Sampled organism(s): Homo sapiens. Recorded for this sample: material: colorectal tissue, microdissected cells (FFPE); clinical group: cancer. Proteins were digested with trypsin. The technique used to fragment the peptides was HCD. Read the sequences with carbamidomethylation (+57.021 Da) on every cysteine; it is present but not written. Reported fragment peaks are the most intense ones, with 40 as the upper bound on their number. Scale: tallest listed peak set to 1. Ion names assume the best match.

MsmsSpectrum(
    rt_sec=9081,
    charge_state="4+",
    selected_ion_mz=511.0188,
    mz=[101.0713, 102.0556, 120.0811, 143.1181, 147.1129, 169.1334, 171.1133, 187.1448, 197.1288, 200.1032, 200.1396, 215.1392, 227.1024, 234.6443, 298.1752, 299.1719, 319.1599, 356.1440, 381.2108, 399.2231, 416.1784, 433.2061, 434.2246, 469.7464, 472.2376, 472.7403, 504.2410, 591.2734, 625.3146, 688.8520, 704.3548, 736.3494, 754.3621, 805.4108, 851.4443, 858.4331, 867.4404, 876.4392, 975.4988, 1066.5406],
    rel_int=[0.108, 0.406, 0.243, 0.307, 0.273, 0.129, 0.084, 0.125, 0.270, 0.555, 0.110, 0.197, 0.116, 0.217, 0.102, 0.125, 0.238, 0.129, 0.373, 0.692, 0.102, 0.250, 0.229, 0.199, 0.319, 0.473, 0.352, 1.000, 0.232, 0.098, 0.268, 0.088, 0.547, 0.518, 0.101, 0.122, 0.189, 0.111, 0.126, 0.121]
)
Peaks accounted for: 147.11 y1; 319.16 y3; 433.21 y4; 504.24 y5; 591.27 y6; 704.35 y7; 805.41 y8; 876.44 y9; 975.50 y10; 197.13 b2; 298.18 b3; 399.22 b4; 625.31 b6; 754.36 b7; 867.44 b8; 1066.54 b10; 416.18 y4-NH3; 858.43 y9-H2O; 381.21 b4-H2O; 736.35 b7-H2O; 169.13 a2; 143.12 int(VA-CO); 171.11 int(VA); 187.14 int(TI-CO); 200.10 int(AQ); 215.14 int(TI); 227.10 int(PE); 299.17 int(AQV); 356.14 int(PEE); 101.07 imm. Q; 102.06 imm. E
Shortlist: {"PVTTPEEIAQVATISANGDK": "almost certain, 99%"}
Modified residues: none
Calculated mass: 2040.0375 Da
Precursor mass error: +4.2 ppm
Source protein: 60 kDa heat shock protein, mitochondrial (HSPD1, P10809)
Order not fixed by the main ion series: P1-V2, P5-E6, A9-Q10, G18-D19